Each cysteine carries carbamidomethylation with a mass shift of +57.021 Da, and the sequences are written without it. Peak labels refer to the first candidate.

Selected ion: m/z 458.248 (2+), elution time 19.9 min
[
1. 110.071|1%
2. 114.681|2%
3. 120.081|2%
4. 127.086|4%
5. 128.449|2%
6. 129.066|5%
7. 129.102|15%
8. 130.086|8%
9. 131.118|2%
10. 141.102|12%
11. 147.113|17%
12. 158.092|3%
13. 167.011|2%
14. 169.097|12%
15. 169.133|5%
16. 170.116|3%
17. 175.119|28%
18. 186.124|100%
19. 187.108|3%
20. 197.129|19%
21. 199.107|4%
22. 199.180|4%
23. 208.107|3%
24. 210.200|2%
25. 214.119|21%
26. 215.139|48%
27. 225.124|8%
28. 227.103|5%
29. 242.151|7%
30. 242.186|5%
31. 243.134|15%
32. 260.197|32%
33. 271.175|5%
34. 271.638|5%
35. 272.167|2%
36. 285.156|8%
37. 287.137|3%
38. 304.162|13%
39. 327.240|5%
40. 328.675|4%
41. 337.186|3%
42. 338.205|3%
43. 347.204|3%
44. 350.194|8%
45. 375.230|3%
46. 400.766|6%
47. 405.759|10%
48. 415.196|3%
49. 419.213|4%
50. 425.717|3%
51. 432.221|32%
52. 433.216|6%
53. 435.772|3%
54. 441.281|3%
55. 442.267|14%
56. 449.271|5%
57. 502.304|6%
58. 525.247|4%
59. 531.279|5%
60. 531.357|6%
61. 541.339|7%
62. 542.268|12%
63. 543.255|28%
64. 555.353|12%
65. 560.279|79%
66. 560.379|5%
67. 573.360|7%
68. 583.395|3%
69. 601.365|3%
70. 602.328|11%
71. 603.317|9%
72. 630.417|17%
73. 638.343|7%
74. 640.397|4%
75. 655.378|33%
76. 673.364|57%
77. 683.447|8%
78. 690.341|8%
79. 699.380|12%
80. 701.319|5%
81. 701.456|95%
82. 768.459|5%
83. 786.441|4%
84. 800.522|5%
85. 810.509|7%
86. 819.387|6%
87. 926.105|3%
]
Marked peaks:
* 175.119 = y1 +R
* 304.162 = y2 +E
* 432.221 = y3 +Q
* 560.279 = y4 +Q
* 673.364 = y5 +I
* 337.186 = y5++
* 786.441 = y6 +L
* 243.134 = b2 +EL
* 158.092 = y1-NH3
* 287.137 = y2-NH3
* 415.196 = y3-NH3
* 542.268 = y4-H2O
* 543.255 = y4-NH3
* 271.638 = y4-H2O++
* 328.675 = y5-NH3++
* 225.124 = b2-H2O
* 338.205 = b3-H2O
* 215.139 = a2
Peptide call: ELIQQER
Match probability: 99%
Could also be: none close
Formula: C38H66N12O14
Bond coverage: 6 of 6
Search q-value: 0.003
Observed mass: 914.481 Da

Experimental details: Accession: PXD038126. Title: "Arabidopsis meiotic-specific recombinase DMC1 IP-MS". The sample was sourced from Arabidopsis thaliana. Sample details: treatment: anti-FLAG immunoprecipitation. Peptides were produced with trypsin as the protease. Setup: Orbitrap Fusion Lumos, HCD.